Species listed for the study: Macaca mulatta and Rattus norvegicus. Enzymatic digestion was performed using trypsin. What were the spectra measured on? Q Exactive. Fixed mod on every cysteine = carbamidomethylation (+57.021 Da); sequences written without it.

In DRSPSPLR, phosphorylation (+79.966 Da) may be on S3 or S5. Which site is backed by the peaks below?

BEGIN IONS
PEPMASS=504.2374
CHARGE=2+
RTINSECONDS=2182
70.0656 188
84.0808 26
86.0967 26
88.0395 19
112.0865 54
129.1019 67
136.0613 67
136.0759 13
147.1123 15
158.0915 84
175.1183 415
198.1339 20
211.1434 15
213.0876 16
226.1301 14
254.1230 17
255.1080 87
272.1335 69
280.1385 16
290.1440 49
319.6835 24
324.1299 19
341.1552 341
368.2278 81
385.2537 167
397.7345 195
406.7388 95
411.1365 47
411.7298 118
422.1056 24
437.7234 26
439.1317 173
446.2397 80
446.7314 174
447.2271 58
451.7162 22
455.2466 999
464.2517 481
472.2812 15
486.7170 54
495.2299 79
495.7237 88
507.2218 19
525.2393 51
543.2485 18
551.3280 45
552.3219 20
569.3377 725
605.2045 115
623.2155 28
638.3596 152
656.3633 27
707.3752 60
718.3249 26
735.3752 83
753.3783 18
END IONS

The answer is S3, corresponding to DRS[Phospho]PSPLR. b3 at 439.1317, y4 at 472.2812 and y5 at 569.3377 can be explained by S3 but not by S5.

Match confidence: near certain, 99%
Peaks accounted for: 175.12 (y1); 385.25 (y3); 472.28 (y4); 569.34 (y5); 272.13 (b2); 439.13 (b3); 623.22 (b5); 158.09 (y1-NH3); 368.23 (y3-NH3); 551.33 (y5-H2O); 638.36 (y6-H3PO4); 718.32 (y6-H2O); 319.68 (y6-H3PO4²⁺); 397.73 (y7-H3PO4²⁺); 254.12 (b2-H2O); 255.11 (b2-NH3); 341.16 (b3-H3PO4); 422.11 (b3-NH3); 525.24 (b5-H3PO4); 605.20 (b5-H2O); 735.38 (b7-H3PO4); 88.04 (a1); 411.14 (a3); 455.25 (prec-H3PO4²⁺); 495.23 (prec-H2O²⁺); 495.72 (prec-NH3²⁺); 211.14 (int. PL); 70.07 (immonium P); 86.10 (immonium L/I); 112.09 (immonium R-NH3)